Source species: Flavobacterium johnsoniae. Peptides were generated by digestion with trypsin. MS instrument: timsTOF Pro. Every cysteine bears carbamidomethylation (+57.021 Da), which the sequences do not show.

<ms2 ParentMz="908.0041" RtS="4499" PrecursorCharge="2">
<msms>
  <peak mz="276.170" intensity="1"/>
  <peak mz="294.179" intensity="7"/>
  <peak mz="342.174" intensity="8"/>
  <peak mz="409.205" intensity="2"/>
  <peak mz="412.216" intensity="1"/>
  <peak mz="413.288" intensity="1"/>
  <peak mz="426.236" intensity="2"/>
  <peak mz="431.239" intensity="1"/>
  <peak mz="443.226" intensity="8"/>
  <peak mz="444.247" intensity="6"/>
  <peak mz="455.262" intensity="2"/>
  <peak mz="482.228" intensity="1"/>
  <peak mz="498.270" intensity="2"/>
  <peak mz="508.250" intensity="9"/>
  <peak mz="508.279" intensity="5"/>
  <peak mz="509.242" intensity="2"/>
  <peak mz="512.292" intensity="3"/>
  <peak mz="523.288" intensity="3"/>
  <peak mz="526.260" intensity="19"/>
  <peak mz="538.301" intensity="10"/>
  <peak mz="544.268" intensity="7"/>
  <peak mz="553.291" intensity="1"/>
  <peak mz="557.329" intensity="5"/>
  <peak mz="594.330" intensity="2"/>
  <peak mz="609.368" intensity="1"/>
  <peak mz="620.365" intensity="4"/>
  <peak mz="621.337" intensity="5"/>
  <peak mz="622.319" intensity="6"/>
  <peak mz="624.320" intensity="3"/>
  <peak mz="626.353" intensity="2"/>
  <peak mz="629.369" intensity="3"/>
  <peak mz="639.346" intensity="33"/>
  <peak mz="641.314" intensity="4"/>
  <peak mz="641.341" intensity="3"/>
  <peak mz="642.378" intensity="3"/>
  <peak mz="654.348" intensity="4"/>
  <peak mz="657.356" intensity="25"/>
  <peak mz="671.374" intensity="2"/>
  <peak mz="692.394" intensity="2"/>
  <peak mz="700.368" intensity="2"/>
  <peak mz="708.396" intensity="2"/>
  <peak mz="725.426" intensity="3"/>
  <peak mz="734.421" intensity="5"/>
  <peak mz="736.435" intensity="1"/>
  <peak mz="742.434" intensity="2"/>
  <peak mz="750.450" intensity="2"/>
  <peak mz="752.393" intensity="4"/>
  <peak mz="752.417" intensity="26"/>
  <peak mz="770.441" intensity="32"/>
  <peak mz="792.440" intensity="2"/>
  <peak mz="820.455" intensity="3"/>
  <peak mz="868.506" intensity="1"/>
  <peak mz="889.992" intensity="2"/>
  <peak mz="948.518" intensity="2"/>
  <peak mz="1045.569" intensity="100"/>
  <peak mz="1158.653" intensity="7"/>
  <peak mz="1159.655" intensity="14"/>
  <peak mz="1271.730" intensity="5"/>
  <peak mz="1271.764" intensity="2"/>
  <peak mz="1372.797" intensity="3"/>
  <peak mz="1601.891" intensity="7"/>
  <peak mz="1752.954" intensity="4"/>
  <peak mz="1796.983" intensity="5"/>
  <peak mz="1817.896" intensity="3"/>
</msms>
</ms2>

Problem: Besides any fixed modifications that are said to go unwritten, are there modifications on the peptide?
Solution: No modification to report.

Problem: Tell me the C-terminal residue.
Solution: Lysine, written K.

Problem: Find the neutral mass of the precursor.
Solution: In daltons, 1813.994, from (m/z − 1.00728) × 2.

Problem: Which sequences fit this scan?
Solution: NVQTTLIPAGGAAIVDFK, 0.99

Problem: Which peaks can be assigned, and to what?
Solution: [(276.170, "y2-H2O"), (294.179, "y2"), (342.174, "b3"), (409.205, "y3"), (443.226, "b4"), (444.247, "internal QTTL"), (508.279, "y4"), (523.288, "y11²⁺"), (526.260, "b5-H2O"), (544.268, "b5"), (639.346, "b6-H2O"), (657.356, "b6"), (692.394, "y6"), (752.417, "b7-H2O"), (770.441, "b7"), (792.440, "y16-H2O²⁺"), (820.455, "y8"), (948.518, "y10"), (1045.569, "y11"), (1158.653, "y12"), (1271.730, "y13"), (1372.797, "y14"), (1601.891, "y16")]